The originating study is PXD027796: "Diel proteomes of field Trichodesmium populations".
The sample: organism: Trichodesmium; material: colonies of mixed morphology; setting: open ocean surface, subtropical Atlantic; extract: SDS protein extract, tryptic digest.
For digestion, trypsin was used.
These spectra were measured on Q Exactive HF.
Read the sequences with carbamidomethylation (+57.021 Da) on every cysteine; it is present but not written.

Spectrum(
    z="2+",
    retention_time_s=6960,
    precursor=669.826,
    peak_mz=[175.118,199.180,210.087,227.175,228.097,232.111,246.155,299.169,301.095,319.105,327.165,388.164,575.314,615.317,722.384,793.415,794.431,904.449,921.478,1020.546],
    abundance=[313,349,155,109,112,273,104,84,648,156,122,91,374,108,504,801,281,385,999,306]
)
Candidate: ASCVQAFSEIAR - 0.99
Bond coverage: 7 of 11; Residues whose order the peaks leave open: A1-C3, S8-I10
Marked peaks: {"y1": 175.118, "y2": 246.155, "y5": 575.314, "y6": 722.384, "y7": 793.415, "y8": 921.478, "y9": 1020.546, "b3": 319.105, "y8-NH3": 904.449, "b3-H2O": 301.095, "internal VQA": 299.169, "internal CVQ": 388.164}